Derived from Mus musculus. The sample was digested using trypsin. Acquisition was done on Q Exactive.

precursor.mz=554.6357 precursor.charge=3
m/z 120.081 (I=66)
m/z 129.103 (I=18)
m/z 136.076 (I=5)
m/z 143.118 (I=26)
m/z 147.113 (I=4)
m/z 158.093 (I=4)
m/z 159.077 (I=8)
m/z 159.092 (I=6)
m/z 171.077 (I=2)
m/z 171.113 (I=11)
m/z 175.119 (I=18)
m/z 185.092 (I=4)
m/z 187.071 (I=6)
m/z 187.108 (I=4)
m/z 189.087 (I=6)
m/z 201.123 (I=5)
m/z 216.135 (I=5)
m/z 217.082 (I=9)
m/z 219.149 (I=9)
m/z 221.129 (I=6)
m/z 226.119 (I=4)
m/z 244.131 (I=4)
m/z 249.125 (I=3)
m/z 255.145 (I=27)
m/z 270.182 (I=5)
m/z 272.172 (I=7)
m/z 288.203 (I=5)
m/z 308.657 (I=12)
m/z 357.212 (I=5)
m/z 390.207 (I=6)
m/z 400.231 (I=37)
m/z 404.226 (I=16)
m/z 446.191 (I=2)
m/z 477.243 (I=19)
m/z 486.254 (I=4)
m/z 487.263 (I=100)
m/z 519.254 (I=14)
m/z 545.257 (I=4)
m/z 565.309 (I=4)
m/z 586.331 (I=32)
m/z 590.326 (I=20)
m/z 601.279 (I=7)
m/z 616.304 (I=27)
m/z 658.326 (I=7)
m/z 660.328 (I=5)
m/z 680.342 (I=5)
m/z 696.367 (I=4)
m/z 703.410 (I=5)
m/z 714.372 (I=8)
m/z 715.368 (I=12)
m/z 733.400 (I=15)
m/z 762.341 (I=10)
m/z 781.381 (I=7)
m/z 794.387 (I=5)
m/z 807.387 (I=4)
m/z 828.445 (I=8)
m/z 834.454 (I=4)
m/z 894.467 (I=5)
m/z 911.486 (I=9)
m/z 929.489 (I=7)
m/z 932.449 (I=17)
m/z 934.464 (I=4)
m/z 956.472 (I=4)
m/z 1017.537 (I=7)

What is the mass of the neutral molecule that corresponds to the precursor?
With 1.00728 as the proton mass, (m/z − 1.00728) × 3 = 1660.885 Da.

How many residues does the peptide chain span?
The peptide has 16 residues.

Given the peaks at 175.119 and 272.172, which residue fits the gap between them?
Observed 97.053, residue mass 97.053, matched to proline (P).

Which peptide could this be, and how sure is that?
GIVSKDDITFVSGAPR 99%

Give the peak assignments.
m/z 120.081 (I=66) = F immonium
m/z 129.103 (I=18) = unassigned
m/z 136.076 (I=5) = unassigned
m/z 143.118 (I=26) = a2
m/z 147.113 (I=4) = unassigned
m/z 158.093 (I=4) = y1-NH3
m/z 159.077 (I=8) = unassigned
m/z 159.092 (I=6) = unassigned
m/z 171.077 (I=2) = unassigned
m/z 171.113 (I=11) = b2
m/z 175.119 (I=18) = y1
m/z 185.092 (I=4) = unassigned
m/z 187.071 (I=6) = unassigned
m/z 187.108 (I=4) = int(VS)
m/z 189.087 (I=6) = unassigned
m/z 201.123 (I=5) = unassigned
m/z 216.135 (I=5) = int(SK)
m/z 217.082 (I=9) = unassigned
m/z 219.149 (I=9) = unassigned
m/z 221.129 (I=6) = int(TF-CO)
m/z 226.119 (I=4) = int(GAP)
m/z 244.131 (I=4) = y5^2
m/z 249.125 (I=3) = int(TF)
m/z 255.145 (I=27) = y2-NH3
m/z 270.182 (I=5) = b3
m/z 272.172 (I=7) = y2
m/z 288.203 (I=5) = unassigned
m/z 308.657 (I=12) = unassigned
m/z 357.212 (I=5) = b4
m/z 390.207 (I=6) = unassigned
m/z 400.231 (I=37) = y4
m/z 404.226 (I=16) = unassigned
m/z 446.191 (I=2) = int(SKDD)
m/z 477.243 (I=19) = unassigned
m/z 486.254 (I=4) = unassigned
m/z 487.263 (I=100) = y5
m/z 519.254 (I=14) = unassigned
m/z 545.257 (I=4) = unassigned
m/z 565.309 (I=4) = unassigned
m/z 586.331 (I=32) = y6
m/z 590.326 (I=20) = unassigned
m/z 601.279 (I=7) = unassigned
m/z 616.304 (I=27) = unassigned
m/z 658.326 (I=7) = unassigned
m/z 660.328 (I=5) = unassigned
m/z 680.342 (I=5) = unassigned
m/z 696.367 (I=4) = unassigned
m/z 703.410 (I=5) = unassigned
m/z 714.372 (I=8) = unassigned
m/z 715.368 (I=12) = b7
m/z 733.400 (I=15) = y7
m/z 762.341 (I=10) = unassigned
m/z 781.381 (I=7) = unassigned
m/z 794.387 (I=5) = unassigned
m/z 807.387 (I=4) = unassigned
m/z 828.445 (I=8) = b8
m/z 834.454 (I=4) = y8
m/z 894.467 (I=5) = unassigned
m/z 911.486 (I=9) = b9-H2O
m/z 929.489 (I=7) = b9
m/z 932.449 (I=17) = unassigned
m/z 934.464 (I=4) = unassigned
m/z 956.472 (I=4) = unassigned
m/z 1017.537 (I=7) = unassigned

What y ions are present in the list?
y1, y2, y4, y5, y6, y7 and y8.